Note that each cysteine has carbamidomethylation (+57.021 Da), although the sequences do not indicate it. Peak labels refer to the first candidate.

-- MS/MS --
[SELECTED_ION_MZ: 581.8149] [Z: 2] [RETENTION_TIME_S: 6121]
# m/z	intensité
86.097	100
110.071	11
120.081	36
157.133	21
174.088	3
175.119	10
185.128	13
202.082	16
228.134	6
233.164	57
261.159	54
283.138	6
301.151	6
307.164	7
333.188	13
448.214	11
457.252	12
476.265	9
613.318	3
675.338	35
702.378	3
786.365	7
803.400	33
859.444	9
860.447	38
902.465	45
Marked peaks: 175.12 -> y1, 333.19 -> y3, 448.21 -> y4, 675.34 -> y6, 803.40 -> y7, 902.47 -> y8, 261.16 -> b2, 786.37 -> y7-NH3, 233.16 -> a2, 228.13 -> int(VQ), 86.10 -> immonium L/I, 120.08 -> immonium F
Suggested sequence: IFVQNIDTGR - very strong, 99%
Chemical formula: C51H83N15O16
Calculated monoisotopic mass: 1161.6142 Da
Error: +0.9 ppm
Bond coverage: 6 of 9
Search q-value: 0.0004
Source protein: Tol-Pal system protein TolB (tolB, P0A173)
Location: 226-235
Organism: Pseudomonas putida
Measured neutral mass: 1161.615 Da
Order taken from the database: I1-F2, N5-I6, T8-G9

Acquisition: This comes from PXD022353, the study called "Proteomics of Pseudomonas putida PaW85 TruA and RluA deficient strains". The sample analysed here came from Pseudomonas putida KT2440. Sample details: strain: PaW85 (KT2440 isogenic); material: whole cells; genotype: wild type; medium: M9 glucose + casamino acids; time: mid-log phase. enzyme=trypsin. What were the spectra measured on? LTQ Orbitrap XL.